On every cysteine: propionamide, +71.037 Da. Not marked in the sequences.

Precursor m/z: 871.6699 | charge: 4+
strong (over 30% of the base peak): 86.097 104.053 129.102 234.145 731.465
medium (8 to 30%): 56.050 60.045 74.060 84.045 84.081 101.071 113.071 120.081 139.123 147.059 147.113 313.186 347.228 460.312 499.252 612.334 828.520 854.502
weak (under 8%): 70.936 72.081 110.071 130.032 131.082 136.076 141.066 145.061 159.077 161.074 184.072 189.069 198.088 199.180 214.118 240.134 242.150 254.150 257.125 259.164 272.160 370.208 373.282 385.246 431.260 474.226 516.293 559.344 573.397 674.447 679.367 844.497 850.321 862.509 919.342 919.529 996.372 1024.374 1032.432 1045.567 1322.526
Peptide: KESESCDCLQGFQLTHSLGGGTGSGMGTLLISK
Est. probability: 0.90
Could also be: none found
Modified residues: only the fixed ones | Chemical formula: C145H239N41O52S3 | Calculated monoisotopic mass: 3482.6480 Da | Share of listed intensity explained: 74% | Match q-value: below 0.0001 | Order not shown by the fragments: K1-E4, S5-D7, L9-G11, F12-S24
Assigned peaks: 60.045 Imm-S | 74.060 y1(2+) | 84.045 Imm-E-18 | 84.081 Imm-K-17 | 86.097 Imm-L/I | 101.071 Imm-Q | 104.053 Imm-M | 110.071 Imm-H | 120.081 Imm-F | 129.102 y1-18 | 131.082 int(GT-28) | 141.066 int(GT-18) | 145.061 int(GS) | 147.113 y1 | 159.077 int(GT) | 161.074 int(GM-28) | 189.069 int(GM) | 234.145 y2 | 240.134 b2-18 | 242.150 int(LQ) | 254.150 int(GTL-18) | 272.160 int(GTL) | 347.228 y3 | 385.246 int(GTLL) | 460.312 y4 | 474.226 b4 | 573.397 y5 | 674.447 y6 | 731.465 y7 | 844.497 y8-18 | 850.321 b7 | 862.509 y8 | 919.529 y9 | 996.372 a8 | 1024.374 b8 | 1045.567 y11-18 | 1322.526 b11

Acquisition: Sampled organism(s): Homo sapiens. Recorded for this sample: strain: SH-SY5Y; material: cell lysate tryptic digest (pooled, untreated cells); treatment: none (unconverted control digest); dose: none. The digesting enzyme was trypsin. Mass spectrometer: Q Exactive.